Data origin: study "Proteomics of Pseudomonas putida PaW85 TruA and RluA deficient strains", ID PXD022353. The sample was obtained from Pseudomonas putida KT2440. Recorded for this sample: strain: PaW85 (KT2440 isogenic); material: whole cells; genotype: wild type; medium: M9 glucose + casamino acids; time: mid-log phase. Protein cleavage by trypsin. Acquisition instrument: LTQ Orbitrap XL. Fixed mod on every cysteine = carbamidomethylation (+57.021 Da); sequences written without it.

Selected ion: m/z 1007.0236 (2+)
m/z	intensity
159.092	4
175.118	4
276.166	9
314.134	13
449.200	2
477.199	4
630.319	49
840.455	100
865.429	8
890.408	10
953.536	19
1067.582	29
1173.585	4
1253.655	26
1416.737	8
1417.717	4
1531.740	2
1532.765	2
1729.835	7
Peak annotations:
175.118  y1
276.166  y2
630.319  y5
840.455  y7
953.536  y8
1067.582  y9
1253.655  y10
1416.737  y11
1531.740  y12
1729.835  y14
865.429  y14++
1173.585  b10
314.134  int. PTD
477.199  int. PTDY
159.092  Imm-W
Peptide call: LGLPTDYWNLPLPQETR
ID confidence: 99%
Calculated mass: 2012.0367 Da | Precursor error: -2.0 ppm | Explained intensity: 94% | Backbone bonds with an ion: 10 of 16 | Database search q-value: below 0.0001 | Protein match: Membrane-bound lytic murein transglycosylase D (mltD, Q88FF2) | Residues: 227-243 | Species: Pseudomonas putida | Observed mass: 2012.033 Da | Order taken from the database: L1-L3, P4-T5, P11-L12, P13-E15